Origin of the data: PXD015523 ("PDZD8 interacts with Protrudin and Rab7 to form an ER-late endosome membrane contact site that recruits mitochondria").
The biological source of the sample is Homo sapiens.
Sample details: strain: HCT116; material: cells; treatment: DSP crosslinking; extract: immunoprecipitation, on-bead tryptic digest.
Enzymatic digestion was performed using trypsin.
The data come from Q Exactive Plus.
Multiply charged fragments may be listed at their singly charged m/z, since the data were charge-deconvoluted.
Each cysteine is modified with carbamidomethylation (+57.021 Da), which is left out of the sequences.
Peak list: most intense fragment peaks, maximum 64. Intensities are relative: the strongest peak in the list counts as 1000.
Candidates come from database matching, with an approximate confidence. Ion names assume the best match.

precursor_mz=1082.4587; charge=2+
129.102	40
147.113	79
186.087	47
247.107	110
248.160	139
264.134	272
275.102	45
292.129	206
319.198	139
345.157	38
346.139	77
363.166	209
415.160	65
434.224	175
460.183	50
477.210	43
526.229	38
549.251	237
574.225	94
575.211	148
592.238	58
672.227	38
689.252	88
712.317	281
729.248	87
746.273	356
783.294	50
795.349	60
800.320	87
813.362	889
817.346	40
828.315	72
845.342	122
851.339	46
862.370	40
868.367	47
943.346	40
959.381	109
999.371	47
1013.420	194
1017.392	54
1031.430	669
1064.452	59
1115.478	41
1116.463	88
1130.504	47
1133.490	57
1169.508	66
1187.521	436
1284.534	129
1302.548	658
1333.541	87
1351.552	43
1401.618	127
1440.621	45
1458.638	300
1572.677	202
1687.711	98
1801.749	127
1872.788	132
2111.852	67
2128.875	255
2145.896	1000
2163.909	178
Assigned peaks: 147.113: y1 +K; 248.160: y2 +T; 319.198: y3 +A; 434.224: y4 +D; 549.251: y5 +D; 712.317: y6 +Y; 813.362: y7 +T; 1031.430: y8 +W[Dioxidation]; 1130.504: y9 +V; 1187.521: y10 +G; 1302.548: y11 +D; 1401.618: y12 +V; 1458.638: y13 +G; 1572.677: y14 +N; 1687.711: y15 +D; 1801.749: y16 +N; 1872.788: y17 +A; 292.129: b2 +QY; 363.166: b3 +A; 477.210: b4 +N; 592.238: b5 +D; 862.370: b8 +NGV; 1133.490: b11 +DGV; 1351.552: b12 +W[Dioxidation]; 129.102: y1-H2O; 795.349: y7-H2O; 1013.420: y8-H2O; 1169.508: y10-H2O; 1284.534: y11-H2O; 1440.621: y13-H2O; 275.102: b2-NH3; 345.157: b3-H2O; 346.139: b3-NH3; 460.183: b4-NH3; 574.225: b5-H2O; 575.211: b5-NH3; 689.252: b6-NH3; 746.273: b7-NH3; 845.342: b8-NH3; 959.381: b9-H2O; 1017.392: b10-NH3; 1115.478: b11-H2O; 1116.463: b11-NH3; 1333.541: b12-H2O; 264.134: a2; 2163.909: p; 186.087: int(AN); 415.160: int(ANDN)
Suggested sequence: QYANDNGVDGVW[Dioxidation]TYDDATK
Conf.: fairly confident
Other contenders: none
Modified residues: dioxidation on W12
Elemental formula: C92H130N24O37
Mass error: -0.0 ppm
Intensity explained: 79%
Bonds covered: 17 of 18
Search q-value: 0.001
Protein match: Immunoglobulin G-binding protein G (spg, P06654)
Position in protein: 328-346
Observed mass: 2162.903 Da
Residues the ladder does not order: Q1-Y2